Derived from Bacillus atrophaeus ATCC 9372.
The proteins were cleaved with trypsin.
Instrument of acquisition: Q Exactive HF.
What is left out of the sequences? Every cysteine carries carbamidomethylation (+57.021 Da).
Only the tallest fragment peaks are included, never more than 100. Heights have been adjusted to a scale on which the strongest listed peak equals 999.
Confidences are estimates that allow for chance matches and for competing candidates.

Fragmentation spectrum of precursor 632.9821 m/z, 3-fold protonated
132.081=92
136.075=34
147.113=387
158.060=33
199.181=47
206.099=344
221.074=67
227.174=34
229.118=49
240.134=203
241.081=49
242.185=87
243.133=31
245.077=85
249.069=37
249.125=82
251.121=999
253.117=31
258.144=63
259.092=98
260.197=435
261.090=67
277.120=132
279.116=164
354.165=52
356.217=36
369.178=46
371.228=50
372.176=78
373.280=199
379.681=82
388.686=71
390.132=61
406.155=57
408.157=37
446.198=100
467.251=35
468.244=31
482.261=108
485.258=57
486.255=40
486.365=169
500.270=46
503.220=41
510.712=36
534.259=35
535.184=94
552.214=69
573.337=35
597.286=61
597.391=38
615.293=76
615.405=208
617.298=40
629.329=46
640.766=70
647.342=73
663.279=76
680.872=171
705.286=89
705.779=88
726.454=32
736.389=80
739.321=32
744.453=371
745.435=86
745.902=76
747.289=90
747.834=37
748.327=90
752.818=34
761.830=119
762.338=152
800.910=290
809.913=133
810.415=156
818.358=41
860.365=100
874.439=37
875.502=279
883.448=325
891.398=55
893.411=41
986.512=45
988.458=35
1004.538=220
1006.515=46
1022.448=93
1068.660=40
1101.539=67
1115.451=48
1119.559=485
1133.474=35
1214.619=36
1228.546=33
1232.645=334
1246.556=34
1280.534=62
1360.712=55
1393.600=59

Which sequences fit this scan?
MFEEKLDEMEELLLK, 99%

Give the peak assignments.
mz,ion
251.121,a2
1119.559,y9
260.197,y2
147.113,y1
744.453,y6
1232.645,y10
883.448,y14^2+
800.910,y13-H2O^2+
1004.538,y8
615.405,y5
240.134,int EK-H2O
373.280,y3
680.872,y11^2+
486.365,y4
279.116,b2
810.415,y13^2+ isotope
809.913,y13^2+
277.120,int FE
259.092,int EE
1022.448,b8
242.185,y2-H2O
245.077,int DE
249.125,int FE-CO
736.389,y12-H2O^2+
372.176,int EEL
1101.539,y9-H2O
261.090,int EM
258.144,int EK
390.132,int EME
485.258,int EELL
354.165,int EEL-H2O
371.228,int EKL
229.118,int LD
241.081,int EE-H2O
199.181,int LL-CO
500.270,int EEKL
986.512,y8-H2O
893.411,b7
503.220,b8-NH3^2+
486.255,int EKLD
597.391,y5-H2O
408.157,b3
874.439,y14-H2O^2+
356.217,int ELL
534.259,int FEEK
227.174,int LL
243.133,int EL

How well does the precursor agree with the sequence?
The calculated m/z comes out at 632.9826, for an error of -0.8 ppm.